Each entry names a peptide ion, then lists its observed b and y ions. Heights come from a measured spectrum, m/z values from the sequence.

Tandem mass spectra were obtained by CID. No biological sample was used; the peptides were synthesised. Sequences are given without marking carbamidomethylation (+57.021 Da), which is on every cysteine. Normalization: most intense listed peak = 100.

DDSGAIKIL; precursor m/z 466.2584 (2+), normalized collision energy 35
132.102 (2.8) [y1]
231.061 (16.7) [b2]
245.186 (31.6) [y2]
279.205 (0.7) [y5²⁺]
318.093 (9.4) [b3]
344.169 (3.6) [b7²⁺]
351.231 (7.4) [y7²⁺]
373.281 (49.1) [y3]
375.115 (4.0) [b4]
400.711 (23.4) [b8²⁺]
446.152 (25.0) [b5]
486.365 (38.8) [y4]
557.402 (12.9) [y5]
559.236 (48.8) [b6]
614.424 (22.3) [y6]
687.331 (46.1) [b7]
701.456 (33.8) [y7]
800.415 (100.0) [b8]
816.483 (0.3) [y8]

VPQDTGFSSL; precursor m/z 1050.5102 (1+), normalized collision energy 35
306.166 (1.6) [y3]
325.187 (2.6) [b3]
440.214 (20.5) [b4]
453.234 (1.5) [y4]
510.256 (2.4) [y5]
541.262 (22.0) [b5]
598.283 (14.1) [b6]
611.304 (14.9) [y6]
726.330 (7.7) [y7]
745.352 (47.7) [b7]
832.384 (31.7) [b8]
854.389 (18.0) [y8]
919.416 (23.0) [b9]
951.442 (100.0) [y9]

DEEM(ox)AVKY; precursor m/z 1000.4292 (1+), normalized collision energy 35
310.176 (12.6) [y2]
374.119 (12.2) [b3]
409.245 (10.6) [y3]
480.282 (18.1) [y4]
521.155 (16.3) [b4]
592.192 (85.9) [b5]
627.317 (100.0) [y5]
691.260 (97.9) [b6]
756.360 (35.9) [y6]
819.355 (16.4) [b7]
885.402 (52.0) [y7]

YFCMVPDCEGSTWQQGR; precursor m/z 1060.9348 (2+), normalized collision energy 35
311.139 (0.5) [b2]
360.199 (1.5) [y3]
471.170 (9.0) [b3]
488.258 (2.2) [y4]
602.210 (5.1) [b4]
674.337 (6.0) [y5]
701.279 (24.4) [b5]
710.799 (2.1) [y12²⁺]
760.333 (1.0) [y13²⁺]
775.385 (3.1) [y6]
798.331 (1.0) [b6]
825.854 (1.1) [y14²⁺]
862.417 (1.7) [y7]
905.869 (7.3) [y15²⁺]
913.358 (0.8) [b7]
919.438 (4.8) [y8]
1048.481 (1.0) [y9]
1073.389 (0.6) [b8]
1202.432 (2.4) [b9]
1208.511 (3.2) [y10]
1259.453 (0.7) [b10]
1323.538 (1.1) [y11]
1346.485 (2.0) [b11]
1420.591 (100.0) [y12]
1447.533 (0.9) [b12]
1519.659 (5.0) [y13]
1633.612 (1.1) [b13]
1650.700 (1.9) [y14]
1761.671 (1.3) [b14]
1810.731 (0.2) [y15]
1889.729 (0.7) [b15]
1946.751 (0.1) [b16]

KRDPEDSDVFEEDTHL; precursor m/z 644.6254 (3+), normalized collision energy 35
243.121 (0.7) [y4²⁺]
249.145 (2.4) [b4²⁺]
269.161 (5.7) [y2]
285.203 (2.5) [b2]
307.643 (0.2) [y5²⁺]
313.666 (1.8) [b5²⁺]
370.208 (18.0) [y3]
371.180 (20.4) [b6²⁺]
372.164 (8.7) [y6²⁺]
400.230 (24.7) [b3]
414.696 (4.5) [b7²⁺]
445.698 (8.4) [y7²⁺]
472.209 (54.9) [b8²⁺]
485.235 (10.8) [y4]
495.232 (3.2) [y8²⁺]
497.283 (0.9) [b4]
521.744 (47.0) [b9²⁺]
552.746 (2.7) [y9²⁺]
595.278 (54.8) [b10²⁺]
596.262 (17.5) [y10²⁺]
614.278 (29.5) [y5]
626.326 (8.1) [b5]
653.775 (0.1) [y11²⁺]
659.799 (21.5) [b11²⁺]
718.297 (0.2) [y12²⁺]
724.320 (14.7) [b12²⁺]
741.353 (10.1) [b6]
743.321 (43.2) [y6]
766.823 (34.7) [y13²⁺]
781.834 (68.9) [b13²⁺]
824.336 (3.3) [y14²⁺]
828.385 (3.6) [b7]
832.358 (13.6) [b14²⁺]
890.389 (74.2) [y7]
900.887 (100.0) [b15²⁺]
902.387 (14.3) [y15²⁺]
943.412 (10.1) [b8]
989.457 (14.4) [y8]
1042.480 (11.5) [b9]
1104.484 (2.5) [y9]
1189.548 (1.5) [b10]
1191.516 (7.6) [y10]
1306.543 (1.4) [y11]
1318.591 (0.2) [b11]
1435.586 (0.2) [y12]
1532.639 (0.1) [y13]
1562.661 (0.1) [b13]
1663.708 (0.1) [b14]

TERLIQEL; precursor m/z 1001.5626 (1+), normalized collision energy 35
387.199 (14.2) [b3]
389.203 (2.4) [y3]
500.283 (7.2) [b4]
502.287 (1.3) [y4]
613.367 (10.6) [b5]
615.371 (0.5) [y5]
741.425 (22.5) [b6]
771.472 (100.0) [y6]
870.468 (81.6) [b7]
900.515 (7.0) [y7]

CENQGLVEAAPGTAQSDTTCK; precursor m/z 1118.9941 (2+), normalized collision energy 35
509.239 (1.3) [y4]
589.203 (3.8) [b5]
702.288 (2.2) [b6]
711.298 (2.2) [y6]
801.356 (2.6) [b7]
824.896 (1.0) [y16²⁺]
917.436 (1.1) [y18²⁺]
930.399 (5.5) [b8]
974.457 (5.0) [y19²⁺]
1001.436 (6.4) [b9]
1011.441 (4.2) [y9]
1038.979 (12.4) [y20²⁺]
1072.473 (42.8) [b10]
1165.515 (100.0) [y11]
1236.552 (29.6) [y12]
1307.590 (20.0) [y13]
1327.595 (1.2) [b13]
1436.632 (9.8) [y14]
1535.701 (15.3) [y15]
1613.722 (1.4) [b16]

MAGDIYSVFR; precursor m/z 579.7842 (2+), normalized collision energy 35
175.119 (10.7) [y1]
203.085 (15.4) [b2]
260.106 (4.6) [b3]
322.187 (14.5) [y2]
336.179 (1.5) [y5²⁺]
375.133 (27.3) [b4]
421.256 (11.6) [y3]
450.235 (3.4) [y7²⁺]
478.745 (9.4) [y8²⁺]
488.217 (40.6) [b5]
508.288 (37.4) [y4]
514.264 (9.2) [y9²⁺]
651.281 (14.1) [b6]
671.351 (100.0) [y5]
738.313 (1.6) [b7]
784.435 (30.6) [y6]
837.381 (6.0) [b8]
899.462 (7.5) [y7]
956.484 (61.1) [y8]
984.450 (4.8) [b9]
1027.521 (15.5) [y9]

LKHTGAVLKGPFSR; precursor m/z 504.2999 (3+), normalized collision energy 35
175.119 (3.1) [y1]
190.126 (0.1) [b3²⁺]
205.113 (0.2) [y3²⁺]
242.186 (10.7) [b2]
253.640 (0.5) [y4²⁺]
262.151 (1.3) [y2]
269.161 (0.2) [b5²⁺]
282.150 (1.6) [y5²⁺]
346.198 (2.7) [y6²⁺]
354.214 (0.7) [b7²⁺]
379.245 (2.8) [b3]
402.740 (1.4) [y7²⁺]
409.219 (1.6) [y3]
410.756 (2.6) [b8²⁺]
452.274 (2.3) [y8²⁺]
474.803 (5.2) [b9²⁺]
480.293 (2.8) [b4]
506.272 (0.1) [y4]
516.303 (4.0) [y10²⁺]
537.314 (0.3) [b5]
563.294 (17.9) [y5]
566.827 (15.8) [y11²⁺]
608.352 (1.2) [b6]
625.374 (0.5) [b12²⁺]
635.357 (100.0) [y12²⁺]
668.890 (0.7) [b13²⁺]
691.389 (3.5) [y6]
699.404 (2.6) [y13²⁺]
707.420 (3.3) [b7]
804.473 (1.5) [y7]
820.504 (3.7) [b8]
903.541 (0.4) [y8]
948.599 (0.3) [b9]
974.578 (0.1) [y9]
1005.620 (0.1) [b10]
1031.600 (1.2) [y10]
1132.647 (0.2) [y11]